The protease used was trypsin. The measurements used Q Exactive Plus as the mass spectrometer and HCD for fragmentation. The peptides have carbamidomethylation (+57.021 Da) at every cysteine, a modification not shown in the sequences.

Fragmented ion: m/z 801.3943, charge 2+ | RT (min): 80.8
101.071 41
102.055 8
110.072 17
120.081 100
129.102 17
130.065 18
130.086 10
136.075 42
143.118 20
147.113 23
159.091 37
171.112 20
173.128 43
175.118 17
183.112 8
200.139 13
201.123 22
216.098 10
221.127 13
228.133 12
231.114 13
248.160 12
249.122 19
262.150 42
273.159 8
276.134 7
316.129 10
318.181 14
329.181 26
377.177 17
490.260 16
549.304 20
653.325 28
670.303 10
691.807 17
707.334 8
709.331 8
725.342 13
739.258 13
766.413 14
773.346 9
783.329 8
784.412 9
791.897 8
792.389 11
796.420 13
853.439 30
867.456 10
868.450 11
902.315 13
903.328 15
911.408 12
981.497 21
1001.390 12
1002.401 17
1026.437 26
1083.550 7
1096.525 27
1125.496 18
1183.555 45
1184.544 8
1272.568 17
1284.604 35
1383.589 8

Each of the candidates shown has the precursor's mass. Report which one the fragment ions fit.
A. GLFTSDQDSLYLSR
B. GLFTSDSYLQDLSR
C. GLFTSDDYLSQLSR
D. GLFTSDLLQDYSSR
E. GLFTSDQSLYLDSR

E, namely GLFTSDQSLYLDSR. The b and y ion matches total 9 for A, 9 for B, 8 for C, 8 for D and 13 for E.

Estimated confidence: 0.99
Ions assigned:
m/z 120.081: immonium F
m/z 1183.555: y(10)
m/z 173.128: int(SL-CO)
m/z 262.150: y(2)
m/z 136.075: immonium Y
m/z 101.071: immonium Q
m/z 1284.604: y(11)
m/z 853.439: y(7)
m/z 653.325: y(5)
m/z 1096.525: y(9)
m/z 329.181: int(QSL)
m/z 201.123: int(SL)
m/z 981.497: y(8)
m/z 171.112: b(2)
m/z 143.118: a(2)
m/z 249.122: int(FT)
m/z 377.177: y(3)
m/z 175.118: y(1)
m/z 490.260: y(4)
m/z 766.413: y(6)
m/z 318.181: b(3)
m/z 231.114: int(FT-H2O)
m/z 221.127: int(FT-CO)
m/z 792.389: p-H2O²⁺
m/z 216.098: int(QS)
m/z 707.334: y(12)-H2O²⁺
m/z 183.112: int(SL-H2O)